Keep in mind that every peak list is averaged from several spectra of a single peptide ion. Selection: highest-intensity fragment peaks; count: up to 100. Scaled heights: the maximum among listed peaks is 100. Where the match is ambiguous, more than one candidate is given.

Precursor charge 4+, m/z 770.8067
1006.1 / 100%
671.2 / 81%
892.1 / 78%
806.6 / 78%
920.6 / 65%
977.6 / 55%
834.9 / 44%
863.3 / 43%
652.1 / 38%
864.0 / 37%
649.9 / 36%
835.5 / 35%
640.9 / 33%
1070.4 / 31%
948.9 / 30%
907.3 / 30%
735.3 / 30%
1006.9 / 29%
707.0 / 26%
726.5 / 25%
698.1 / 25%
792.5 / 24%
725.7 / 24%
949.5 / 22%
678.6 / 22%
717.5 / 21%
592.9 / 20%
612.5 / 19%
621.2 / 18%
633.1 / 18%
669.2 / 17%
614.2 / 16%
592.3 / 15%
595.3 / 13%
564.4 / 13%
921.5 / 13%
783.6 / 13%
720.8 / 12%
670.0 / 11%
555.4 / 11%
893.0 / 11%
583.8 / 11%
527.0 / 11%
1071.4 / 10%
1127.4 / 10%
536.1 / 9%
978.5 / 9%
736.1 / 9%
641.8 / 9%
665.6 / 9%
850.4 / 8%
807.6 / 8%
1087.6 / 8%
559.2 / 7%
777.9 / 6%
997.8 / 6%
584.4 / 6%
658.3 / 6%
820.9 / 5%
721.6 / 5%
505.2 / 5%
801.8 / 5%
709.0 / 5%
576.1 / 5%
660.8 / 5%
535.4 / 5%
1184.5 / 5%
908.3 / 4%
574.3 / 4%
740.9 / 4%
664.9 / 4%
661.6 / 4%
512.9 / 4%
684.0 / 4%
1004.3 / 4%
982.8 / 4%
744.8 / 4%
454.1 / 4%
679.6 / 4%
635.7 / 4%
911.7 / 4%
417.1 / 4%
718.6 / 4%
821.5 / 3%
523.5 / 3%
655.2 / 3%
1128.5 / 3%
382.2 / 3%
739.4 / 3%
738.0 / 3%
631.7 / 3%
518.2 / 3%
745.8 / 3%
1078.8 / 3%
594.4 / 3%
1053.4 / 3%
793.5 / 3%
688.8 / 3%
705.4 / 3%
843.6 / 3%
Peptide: (tmt)-DC(cam)SSGGGGYGGGGGGGGGGC(cam)YNC(cam)GQAGHM(ox)AR
Confidence: 99%
PTMs: a TMT 6/10/11-plex tag on the N-terminus, carbamidomethylation on C2, carbamidomethylation on C20, carbamidomethylation on C23 and oxidation on M29; Elemental formula: C115[13C]4H179N42[15N]O46S4; Monoisotopic mass: 3079.1977 Da; Explained intensity: 57%; Cleavages seen: 16 of 30; Order taken from the database: D1-C2, S4-G7, Y21-Q25, A26-R31
Peak labels: 658.3 (y6) | 640.9 (y11^2) | 720.8 (y12^2) | 806.6 (y15^2) | 834.9 (y16^2) | 863.3 (y17^2) | 892.1 (y18^2) | 920.6 (y19^2) | 614.2 (y19^3) | 948.9 (y20^2) | 633.1 (y20^3) | 977.6 (y21^2) | 652.1 (y21^3) | 1006.1 (y22^2) | 671.2 (y22^3) | 1087.6 (y23^2) | 505.2 (b2) | 592.3 (b3) | 850.4 (b7) | 907.3 (b8) | 1070.4 (b9) | 1127.4 (b10) | 1184.5 (b11) | 707.0 (b15^2) | 735.3 (b16^2) | 792.5 (b18^2) | 908.3 (b8+i) | 1071.4 (b9+i) | 1128.5 (b10+i)

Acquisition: Sample origin: Zea mays. Dissociation method: CID. MS2 resolution: low (0.5 m/z tolerance).